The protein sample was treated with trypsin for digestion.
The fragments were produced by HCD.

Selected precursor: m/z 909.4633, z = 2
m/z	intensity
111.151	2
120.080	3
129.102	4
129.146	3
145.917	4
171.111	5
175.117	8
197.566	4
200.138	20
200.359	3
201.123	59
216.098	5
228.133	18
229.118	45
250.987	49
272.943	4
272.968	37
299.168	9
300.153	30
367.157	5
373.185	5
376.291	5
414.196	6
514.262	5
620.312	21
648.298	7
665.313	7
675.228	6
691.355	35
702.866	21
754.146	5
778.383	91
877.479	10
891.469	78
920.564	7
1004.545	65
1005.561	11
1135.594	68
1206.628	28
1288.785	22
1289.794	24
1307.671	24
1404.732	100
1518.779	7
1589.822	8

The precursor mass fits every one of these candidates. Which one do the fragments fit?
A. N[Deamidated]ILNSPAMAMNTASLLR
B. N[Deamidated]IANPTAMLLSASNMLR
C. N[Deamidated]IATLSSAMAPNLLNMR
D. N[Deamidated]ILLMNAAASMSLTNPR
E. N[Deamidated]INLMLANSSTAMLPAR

Answer: B

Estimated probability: 98%
Peaks accounted for:
y13: 1404.73
y7: 778.38
y8: 891.47
y10: 1135.59
y9: 1004.55
a2: 201.12
b2: 229.12
y6: 691.36
b3: 300.15
y11: 1206.63
y12: 1307.67
y13^2: 702.87
y5: 620.31
IAN internal: 299.17
y1: 175.12
y15: 1589.82
y14: 1518.78
b7-18: 665.31
b4: 414.20